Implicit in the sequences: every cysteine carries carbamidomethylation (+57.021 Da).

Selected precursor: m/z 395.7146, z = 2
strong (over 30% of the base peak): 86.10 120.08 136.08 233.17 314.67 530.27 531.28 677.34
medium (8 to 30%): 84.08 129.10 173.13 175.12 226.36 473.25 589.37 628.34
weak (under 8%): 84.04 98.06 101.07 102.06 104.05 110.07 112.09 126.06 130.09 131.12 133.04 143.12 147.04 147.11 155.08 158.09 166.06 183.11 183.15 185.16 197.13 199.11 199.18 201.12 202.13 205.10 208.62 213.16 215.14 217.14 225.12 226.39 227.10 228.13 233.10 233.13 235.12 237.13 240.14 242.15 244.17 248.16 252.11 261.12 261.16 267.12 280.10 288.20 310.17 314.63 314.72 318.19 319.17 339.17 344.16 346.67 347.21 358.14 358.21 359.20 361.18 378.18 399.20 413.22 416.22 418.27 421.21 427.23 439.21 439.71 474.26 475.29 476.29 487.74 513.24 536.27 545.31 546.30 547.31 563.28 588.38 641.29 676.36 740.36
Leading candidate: LFGGPGSR
Est. probability: 99%
Runners-up: none found
Mods: none
Backbone bonds with an ion: 6 of 7
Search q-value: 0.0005
Protein match: Rho guanine nucleotide exchange factor 17 (ARHGEF17, Q96PE2)
Position in protein: 132-139
Protein's organism: Homo sapiens
Observed mass: 789.415 Da
Residues whose order the peaks leave open: G6-S7
Marked peaks:
| m/z | ion |
|---|---|
| 530.27 | y6 |
| 86.10 | imm L/I |
| 233.17 | a2 |
| 120.08 | imm F |
| 677.34 | y7 |
| 175.12 | y1 |
| 473.25 | y5 |
| 261.16 | b2 |
| 416.22 | y4 |
| 155.08 | int(GP) |
| 339.17 | y7²⁺ |
| 205.10 | int(FG) |
| 513.24 | y6-NH3 |
| 158.09 | y1-NH3 |
| 237.13 | y5²⁺ |
| 112.09 | imm R-NH3 |
| 399.20 | y4-NH3 |
| 318.19 | b3 |
| 208.62 | y4²⁺ |
| 319.17 | y3 |

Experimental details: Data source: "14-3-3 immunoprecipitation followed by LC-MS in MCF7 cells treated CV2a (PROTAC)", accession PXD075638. Source organism: Homo sapiens. The sample: strain: MCF7; material: cells; extract: pan-14-3-3 immunoprecipitation. Digestion: trypsin. The fragmentation method was HCD, and the measurements were made on Orbitrap Exploris 480.